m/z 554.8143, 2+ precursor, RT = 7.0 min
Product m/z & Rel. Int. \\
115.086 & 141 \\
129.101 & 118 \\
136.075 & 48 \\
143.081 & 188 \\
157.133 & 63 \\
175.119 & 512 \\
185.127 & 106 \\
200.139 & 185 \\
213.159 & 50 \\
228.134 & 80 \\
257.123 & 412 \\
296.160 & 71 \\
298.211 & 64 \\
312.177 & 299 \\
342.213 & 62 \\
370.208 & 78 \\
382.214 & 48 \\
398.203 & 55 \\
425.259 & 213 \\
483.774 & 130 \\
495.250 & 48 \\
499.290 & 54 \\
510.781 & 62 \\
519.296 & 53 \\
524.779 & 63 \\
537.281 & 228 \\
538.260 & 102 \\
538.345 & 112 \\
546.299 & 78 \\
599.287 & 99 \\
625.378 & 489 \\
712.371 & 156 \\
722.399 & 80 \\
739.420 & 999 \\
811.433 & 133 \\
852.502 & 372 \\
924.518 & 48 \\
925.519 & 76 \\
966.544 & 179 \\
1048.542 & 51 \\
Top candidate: AANLNSIIHR (0.99)
Precursor error: -0.8 ppm
Matched intensity: 74%
Residues whose order the peaks leave open: none
Fragment matches: 115.086 [a2]; 143.081 [b2]; 175.119 [y1]; 200.139 [NL-CO internal]; 228.134 [NL internal]; 257.123 [b3]; 312.177 [y2]; 342.213 [a4]; 370.208 [b4]; 425.259 [y3]; 483.774 [y8(2+)]; 510.781 [y9-NH3(2+)]; 519.296 [y9(2+)]; 538.345 [y4]; 546.299 [parent-NH3(2+)]; 625.378 [y5]; 722.399 [y6-NH3]; 739.420 [y6]; 852.502 [y7]; 966.544 [y8]

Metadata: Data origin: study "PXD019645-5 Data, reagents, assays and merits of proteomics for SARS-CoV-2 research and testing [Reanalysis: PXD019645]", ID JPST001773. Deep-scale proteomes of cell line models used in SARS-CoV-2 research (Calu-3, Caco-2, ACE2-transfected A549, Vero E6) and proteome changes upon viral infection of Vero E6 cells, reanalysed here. Protease used: trypsin. Mass spectrometer used: Orbitrap Fusion Lumos.